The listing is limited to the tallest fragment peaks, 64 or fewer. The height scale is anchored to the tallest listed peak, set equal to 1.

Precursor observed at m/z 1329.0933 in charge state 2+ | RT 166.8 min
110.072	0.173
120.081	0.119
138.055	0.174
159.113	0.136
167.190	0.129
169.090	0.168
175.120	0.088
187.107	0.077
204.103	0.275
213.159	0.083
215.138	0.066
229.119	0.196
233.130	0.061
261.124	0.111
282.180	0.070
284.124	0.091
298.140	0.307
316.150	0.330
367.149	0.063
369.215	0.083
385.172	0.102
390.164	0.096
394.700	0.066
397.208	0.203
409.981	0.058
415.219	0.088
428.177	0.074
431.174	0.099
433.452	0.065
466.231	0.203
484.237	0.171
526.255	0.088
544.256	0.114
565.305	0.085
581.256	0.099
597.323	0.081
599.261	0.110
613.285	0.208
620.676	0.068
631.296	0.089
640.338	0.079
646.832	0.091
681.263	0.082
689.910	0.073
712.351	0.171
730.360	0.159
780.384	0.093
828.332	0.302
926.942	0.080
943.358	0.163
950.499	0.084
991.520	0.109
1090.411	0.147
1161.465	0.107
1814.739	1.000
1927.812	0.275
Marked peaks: 681.263 is y6, 828.332 is y7, 943.358 is y8, 1161.465 is y10, 1814.739 is y15, 1927.812 is y16, 229.119 is b2, 316.150 is b3, 415.219 is b4, 544.256 is b5, 631.296 is b6, 730.360 is b7, 187.107 is y2-NH3, 298.140 is b3-H2O, 397.208 is b4-H2O, 526.255 is b5-H2O, 613.285 is b6-H2O, 712.351 is b7-H2O, 213.159 is internal-VL, 233.130 is internal-PY-CO, 261.124 is internal-PY, 390.164 is internal-PYE, 431.174 is internal-DSVE, 120.081 is Imm-F
Peptide matches:
1. LDSVESVLPYEYTAFDFC(+45.99)QAEGK 99%
Modified residues: methylthio (MMTS) blocking on C18; Calculated mass: 2656.1713 Da; Explained intensity: 57%; Bond coverage: 11 of 22; Organism: Gallus gallus; Measured neutral mass: 2656.172 Da; Stretches of unproven order: L1-D2, P9-T13, A14-F15, C18-K23

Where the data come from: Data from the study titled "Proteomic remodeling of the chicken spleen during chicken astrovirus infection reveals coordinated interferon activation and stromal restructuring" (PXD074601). The sample material stems from Gallus gallus. Sample details: strain: specific-pathogen-free White Leghorn; material: spleen; time: 4 days post-infection. Protein cleavage by trypsin. What were the spectra measured on? Q Exactive.